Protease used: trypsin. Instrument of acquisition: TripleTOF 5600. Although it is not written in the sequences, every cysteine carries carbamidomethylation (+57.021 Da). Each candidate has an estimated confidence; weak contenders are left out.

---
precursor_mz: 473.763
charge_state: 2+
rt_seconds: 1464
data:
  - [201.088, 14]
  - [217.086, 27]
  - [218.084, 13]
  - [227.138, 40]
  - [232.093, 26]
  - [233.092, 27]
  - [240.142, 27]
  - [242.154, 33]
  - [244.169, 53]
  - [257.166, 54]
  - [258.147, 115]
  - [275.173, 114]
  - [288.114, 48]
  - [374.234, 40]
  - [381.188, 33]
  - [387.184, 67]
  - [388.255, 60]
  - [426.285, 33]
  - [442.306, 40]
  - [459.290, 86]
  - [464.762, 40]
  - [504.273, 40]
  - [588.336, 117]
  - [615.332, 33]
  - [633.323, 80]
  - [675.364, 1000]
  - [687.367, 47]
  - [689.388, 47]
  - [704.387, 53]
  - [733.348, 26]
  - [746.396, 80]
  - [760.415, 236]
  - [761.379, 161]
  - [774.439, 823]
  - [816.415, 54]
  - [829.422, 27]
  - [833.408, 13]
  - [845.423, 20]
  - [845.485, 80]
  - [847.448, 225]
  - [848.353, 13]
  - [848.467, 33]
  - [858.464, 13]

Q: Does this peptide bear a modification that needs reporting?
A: No, none to report.

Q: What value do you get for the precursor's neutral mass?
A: Taking the proton mass 1.00728 off the m/z and then multiplying by 2 gives 945.511 Da.

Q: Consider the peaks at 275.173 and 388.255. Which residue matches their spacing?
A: The distance between the peaks is 113.082, which fits the residue mass of leucine or isoleucine (L/I), 113.084.

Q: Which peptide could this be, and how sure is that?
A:
- TAVSEAIQK (confidence 99%)

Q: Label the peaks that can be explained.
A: {"y2": 275.173, "y3": 388.255, "y4": 459.290, "y5": 588.336, "y6": 675.364, "y7": 774.439, "y8": 845.485, "y2-17": 258.147, "a3": 244.169, "parent-18^2": 464.762, "EA internal": 201.088}

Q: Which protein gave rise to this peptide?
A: Ribulose-phosphate 3-epimerase (rpe, A0A060YDE0), residues 215 to 223.